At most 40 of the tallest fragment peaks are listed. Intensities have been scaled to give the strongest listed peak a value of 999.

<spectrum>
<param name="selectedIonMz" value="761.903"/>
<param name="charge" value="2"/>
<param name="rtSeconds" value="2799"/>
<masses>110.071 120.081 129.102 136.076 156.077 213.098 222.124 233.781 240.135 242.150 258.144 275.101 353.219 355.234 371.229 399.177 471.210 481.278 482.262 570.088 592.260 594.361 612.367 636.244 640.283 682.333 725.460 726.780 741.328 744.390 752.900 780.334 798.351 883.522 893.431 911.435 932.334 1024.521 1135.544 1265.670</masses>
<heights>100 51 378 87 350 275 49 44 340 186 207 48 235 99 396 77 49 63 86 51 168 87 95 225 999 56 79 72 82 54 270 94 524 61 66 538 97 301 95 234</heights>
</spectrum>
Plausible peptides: {"EKLQLLGTPGSWGH": "secure, 99%"}
Modified residues: none | Molecular formula: C69H107N19O20 | Calculated monoisotopic mass: 1521.7940 Da | Matched intensity: 81% | Cleavages seen: 10 of 13 | Species: Homo sapiens | Order not shown by the fragments: E1-K2, P9-S11
Annotation: y6 (640.283), y9 (911.435), y8 (798.351), b3 (371.229), y1 (156.077), b2-H2O (240.135), y10 (1024.521), y2 (213.098), p-H2O++ (752.900), b3-H2O (353.219), y12 (1265.670), b2 (258.144), LQ internal (242.150), H immonium (110.071), LQL internal (355.234), y11-NH3 (1135.544), b5 (612.367), y8-H2O (780.334), b5-H2O (594.361), b4-NH3 (482.262), y7 (741.328), b6 (725.460), y3 (399.177), y9-H2O (893.431), b4-H2O (481.278), b8 (883.522)

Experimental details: Sample from Homo sapiens. Which fragmentation method? HCD.